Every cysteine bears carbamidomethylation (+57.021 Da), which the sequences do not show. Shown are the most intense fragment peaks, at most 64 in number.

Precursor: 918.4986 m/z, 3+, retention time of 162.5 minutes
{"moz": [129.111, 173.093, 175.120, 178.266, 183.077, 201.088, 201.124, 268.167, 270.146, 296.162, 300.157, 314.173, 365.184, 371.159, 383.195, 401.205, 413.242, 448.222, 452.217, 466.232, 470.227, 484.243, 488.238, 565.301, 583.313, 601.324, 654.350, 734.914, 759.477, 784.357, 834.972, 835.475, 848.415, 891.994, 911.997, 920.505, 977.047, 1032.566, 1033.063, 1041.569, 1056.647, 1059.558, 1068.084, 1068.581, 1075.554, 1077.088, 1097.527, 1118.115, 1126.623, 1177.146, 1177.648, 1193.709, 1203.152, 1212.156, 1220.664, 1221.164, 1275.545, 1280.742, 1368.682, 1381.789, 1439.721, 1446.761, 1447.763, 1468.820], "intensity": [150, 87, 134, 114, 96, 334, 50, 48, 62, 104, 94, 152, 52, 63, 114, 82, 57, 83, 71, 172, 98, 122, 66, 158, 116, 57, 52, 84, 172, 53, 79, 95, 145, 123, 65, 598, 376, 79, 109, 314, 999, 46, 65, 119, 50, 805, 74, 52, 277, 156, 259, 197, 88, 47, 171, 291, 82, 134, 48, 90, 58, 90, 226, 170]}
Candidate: EALSTVAEIGNSLSTSHPTVGTLSLIR [almost certain]
Mods: none
Share of listed intensity explained: 78%
Precursor neutral mass: 2752.474 Da
Order not shown by the fragments: E1-A2, S12-L13, P18-V20, G21-I26
Identified fragments: 173.093 a2+, 175.120 y1+, 183.077 b2-H2O+, 201.088 b2+, 201.124 LS internal, 296.162 b3-H2O+, 300.157 VAE internal, 314.173 b3+, 383.195 b4-H2O+, 401.205 b4+, 413.242 VAEI internal, 484.243 b5-H2O+, 583.313 b6-H2O+, 601.324 b6+, 654.350 b7-H2O+, 734.914 y14++, 759.477 y7+, 834.972 y16++, 835.475 y16++ isotope, 891.994 y17++, 911.997 y18-NH3++, 920.505 y18++, 977.047 y19++, 1032.566 y20-H2O++, 1033.063 y20-NH3++, 1041.569 y20++, 1056.647 y10+, 1068.084 y21-H2O++, 1068.581 y21-NH3++, 1077.088 y21++, 1118.115 y22-NH3++, 1126.623 y22++, 1177.146 y23++, 1177.648 y23++ isotope, 1193.709 y11+, 1212.156 y24-NH3++, 1220.664 y24++, 1221.164 y24++ isotope, 1280.742 y12+, 1381.789 y13+, 1468.820 y14+

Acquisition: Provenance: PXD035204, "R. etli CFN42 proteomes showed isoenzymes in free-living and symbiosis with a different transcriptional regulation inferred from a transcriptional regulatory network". Organism: Rhizobium etli CFN 42. The sample: strain: CFN42; material: bacteroids from root nodules; setting: symbiosis with Phaseolus vulgaris; time: 18 days post-inoculation. The proteins underwent trypsin digestion. Measured on LTQ (HCD).